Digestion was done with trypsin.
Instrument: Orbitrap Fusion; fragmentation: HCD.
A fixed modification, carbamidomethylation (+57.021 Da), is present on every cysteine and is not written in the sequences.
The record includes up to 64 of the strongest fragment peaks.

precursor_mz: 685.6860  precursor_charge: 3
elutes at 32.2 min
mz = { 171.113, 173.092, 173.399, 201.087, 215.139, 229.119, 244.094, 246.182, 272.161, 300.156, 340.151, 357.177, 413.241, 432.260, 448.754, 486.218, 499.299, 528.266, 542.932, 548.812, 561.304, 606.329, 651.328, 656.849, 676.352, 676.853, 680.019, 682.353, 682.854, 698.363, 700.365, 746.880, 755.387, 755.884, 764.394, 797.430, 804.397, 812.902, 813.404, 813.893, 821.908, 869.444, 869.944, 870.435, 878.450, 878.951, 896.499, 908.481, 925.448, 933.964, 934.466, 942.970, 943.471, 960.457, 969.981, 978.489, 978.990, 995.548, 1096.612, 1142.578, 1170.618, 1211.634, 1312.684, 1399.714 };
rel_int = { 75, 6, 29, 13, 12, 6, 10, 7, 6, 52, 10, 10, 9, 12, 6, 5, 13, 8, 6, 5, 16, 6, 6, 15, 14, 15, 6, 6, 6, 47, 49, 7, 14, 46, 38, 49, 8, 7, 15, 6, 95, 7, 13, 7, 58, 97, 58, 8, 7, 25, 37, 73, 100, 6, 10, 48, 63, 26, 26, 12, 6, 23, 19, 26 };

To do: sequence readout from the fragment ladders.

A precursor at m/z 685.6860 with charge 3+ means a neutral mass of 2054.036 Da.

From a start of water plus a proton (19.018), the y ions read from the C-terminal end:
y2 246.182: +227.164 = a gap consistent with K + V
y3 432.260: +186.078 = W
y4 561.304: +129.044 = E
y5 698.363: +137.059 = H
y6 797.430: +99.067 = V
y7 896.499: +99.069 = V
y9 1096.612: +200.113 = a gap consistent with L/I + S, or T + V
y10 1211.634: +115.022 = D
y11 1312.684: +101.050 = T
y12 1399.714: +87.030 = S
Between the last y ion and the whole peptide (MH+): 655.33 = an unassigned stretch

b ions, from the N-terminus, starting at a proton (1.007):
b2 171.113: +170.106 = a gap consistent with A + V, or G + L/I
b3 300.156: +129.043 = E
b4 413.241: +113.085 = L/I
b5 528.266: +115.025 = D

Joining the ladders at b 528.266 and y 1399.714: 128.07 = Q

Combined: [gap 170.106]ELDQSTD[gap 200.113]VVHEW[gap 227.164]. These steps give only the mass of each gap. Any L could be I.

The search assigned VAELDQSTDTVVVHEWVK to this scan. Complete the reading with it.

VA accounts for the 170.106 gap (calc. 170.106).
TV accounts for the 200.113 gap (calc. 200.116).
VK accounts for the 227.164 gap (calc. 227.163).
The whole peptide comes to 2054.032 Da, against 2054.036 measured.

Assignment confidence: 99%
Fragment assignments: 246.18 is y2 | 432.26 is y3 | 561.30 is y4 | 698.36 is y5 | 797.43 is y6 | 896.50 is y7 | 448.75 is y7^2+ | 1096.61 is y9 | 548.81 is y9^2+ | 1211.63 is y10 | 606.33 is y10^2+ | 1312.68 is y11 | 656.85 is y11^2+ | 1399.71 is y12 | 700.37 is y12^2+ | 764.39 is y13^2+ | 821.91 is y14^2+ | 878.45 is y15^2+ | 942.97 is y16^2+ | 978.49 is y17^2+ | 171.11 is b2 | 300.16 is b3 | 413.24 is b4 | 528.27 is b5 | 755.39 is y13-H2O^2+ | 755.88 is y13-NH3^2+ | 812.90 is y14-H2O^2+ | 869.44 is y15-H2O^2+ | 869.94 is y15-NH3^2+ | 933.96 is y16-H2O^2+ | 934.47 is y16-NH3^2+ | 969.98 is y17-NH3^2+ | 272.16 is a3 | 173.09 is internal-AE-CO | 201.09 is internal-AE | 229.12 is internal-LD | 244.09 is internal-DQ | 357.18 is internal-LDQ | 486.22 is internal-ELDQ | 878.95 is y15^2+ isotope | 943.47 is y16^2+ isotope | 978.99 is y17^2+ isotope